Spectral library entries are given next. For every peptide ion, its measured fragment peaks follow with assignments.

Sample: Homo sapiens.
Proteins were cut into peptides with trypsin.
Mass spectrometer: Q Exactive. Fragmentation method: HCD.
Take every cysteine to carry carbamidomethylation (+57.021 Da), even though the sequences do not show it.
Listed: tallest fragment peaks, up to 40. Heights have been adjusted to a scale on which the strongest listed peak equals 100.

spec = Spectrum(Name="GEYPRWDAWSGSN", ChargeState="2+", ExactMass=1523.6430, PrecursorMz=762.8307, peakList={129.102: 29.5, 130.065: 26.8, 130.086: 8.5, 133.061: (33.1, "y1"), 136.076: (100.0, "immonium Y"), 143.118: 17.6, 145.061: (13.0, "int(SG)"), 159.076: (9.3, "a2"), 159.091: (32.2, "immonium W"), 175.119: 21.1, 185.092: 10.3, 187.071: (11.0, "b2"), 197.128: 7.2, 199.181: 45.8, 201.124: 7.9, 203.066: (11.5, "y2-17"), 213.086: 8.9, 220.093: (12.6, "y2"), 221.076: 7.9, 227.176: 19.3, 232.093: (7.9, "int(SGS)"), 242.149: 12.4, 249.160: 25.3, 256.202: 13.3, 265.118: (7.8, "int(EY-28)"), 277.115: (7.6, "y3"), 277.154: 8.5, 293.112: (9.5, "int(EY)"), 650.805: 11.2, 789.372: (7.5, "b6"), 832.395: 7.4, 904.393: (18.6, "b7"), 947.432: (7.4, "a8"), 975.431: (21.7, "b8"), 1133.511: (13.1, "a9"), 1161.512: (18.8, "b9"), 1175.524: (12.6, "y10"), 1176.512: 13.7, 1300.615: 11.4, 1305.570: (10.6, "b11")})
Confidence: 99%